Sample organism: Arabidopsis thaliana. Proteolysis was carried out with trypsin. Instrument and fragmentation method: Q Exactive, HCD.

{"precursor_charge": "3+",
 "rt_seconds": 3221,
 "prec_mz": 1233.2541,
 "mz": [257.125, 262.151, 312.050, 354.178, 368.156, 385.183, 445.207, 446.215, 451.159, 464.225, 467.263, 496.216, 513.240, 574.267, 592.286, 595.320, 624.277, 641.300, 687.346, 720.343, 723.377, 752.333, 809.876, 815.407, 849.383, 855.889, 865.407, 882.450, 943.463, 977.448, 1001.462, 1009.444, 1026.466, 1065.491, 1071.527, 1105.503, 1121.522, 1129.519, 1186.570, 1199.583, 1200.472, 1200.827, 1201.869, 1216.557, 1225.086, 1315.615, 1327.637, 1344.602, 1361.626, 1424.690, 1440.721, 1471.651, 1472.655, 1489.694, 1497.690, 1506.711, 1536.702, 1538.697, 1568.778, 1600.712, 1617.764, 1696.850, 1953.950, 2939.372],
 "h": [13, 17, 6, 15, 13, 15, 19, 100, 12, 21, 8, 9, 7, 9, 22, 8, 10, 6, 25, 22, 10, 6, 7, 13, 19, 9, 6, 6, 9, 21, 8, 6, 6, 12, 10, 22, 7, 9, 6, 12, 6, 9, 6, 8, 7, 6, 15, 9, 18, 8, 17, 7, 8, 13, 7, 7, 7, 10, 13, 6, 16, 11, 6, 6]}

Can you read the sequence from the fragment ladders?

Given a precursor m/z of 1233.2541 and a charge of 3+, the neutral mass equals 3696.740 Da.

y series from the C-terminal end, starting value H2O + H+ (19.018):
y2 262.151: +243.133 = possibly D + K, or R + S (order not shown)
y(n) 464.225: +202.074 = possibly A + M, or D + S (order not shown)
y(n) 592.286: +128.061 = Q
y(n) 720.343: +128.057 = Q
y(n) 849.383: +129.040 = E
y(n) 977.448: +128.065 = Q
y(n) 1105.503: +128.055 = Q
y(n) 1361.626: +256.123 = possibly Q + Q
y(n) 1489.694: +128.068 = Q
y(n) 1617.764: +128.070 = Q
Step from the final y ion to the whole peptide (MH+): 2079.98 = a gap (residues unknown)

Series: b; read from: N-terminus; start: a proton (1.007):
b(n) 574.267: +573.260 = a gap (residues unknown)
b(n) 687.346: +113.079 = L/I
b(n) 815.407: +128.061 = Q
b(n) 943.463: +128.056 = Q
b(n) 1071.527: +128.064 = Q
b(n) 1199.583: +128.056 = Q
b(n) 1327.637: +128.054 = Q
b(n) 1440.721: +113.084 = L/I
b(n) 1568.778: +128.057 = Q
b(n) 1696.850: +128.072 = Q

Across the two ladders, b 1696.850 to the complement of y 1617.764: 384.14 = a gap (residues unknown)

The steps fix [gap 573.260]LQQQQQLQQ[gap 384.14]QQ[gap 256.123]QQEQQ[gap 202.074][gap 243.133], where a mass stands for residues that they leave open. Leu and Ile weigh the same, so both are written L.

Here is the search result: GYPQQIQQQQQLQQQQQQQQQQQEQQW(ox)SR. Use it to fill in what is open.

- GYPQQ: calculated 573.255, observed 573.260
- QQQ: calculated 384.176, observed 384.14
- QQ: calculated 256.117, observed 256.123
- W(ox): calculated 202.074, observed 202.074
- SR: calculated 243.133, observed 243.133
Whole peptide: calculated 3696.738 Da, measured 3696.740.

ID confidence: fairly confident, 90%
Fragment assignments: 257.125 [QQ internal] | 262.151 [y2] | 354.178 [PQQ internal] | 385.183 [QQQ internal] | 446.215 [y3-18] | 464.225 [y3] | 467.263 [PQQI internal] | 513.240 [QQQQ internal] | 574.267 [b5] | 592.286 [y4] | 595.320 [PQQIQ internal] | 687.346 [b6] | 720.343 [y5] | 723.377 [PQQIQQ internal] | 815.407 [b7] | 849.383 [y6] | 943.463 [b8] | 977.448 [y7] | 1001.462 [y15^2] | 1065.491 [y16^2] | 1071.527 [b9] | 1105.503 [y8] | 1129.519 [y17^2] | 1199.583 [b10] | 1216.557 [y9-17] | 1327.637 [b11] | 1344.602 [y10-17] | 1361.626 [y10] | 1440.721 [b12] | 1471.651 [y11-18] | 1472.655 [y11-17] | 1489.694 [y11] | 1497.690 [y23-17^2] | 1568.778 [b13] | 1600.712 [y12-17] | 1617.764 [y12] | 1696.850 [b14]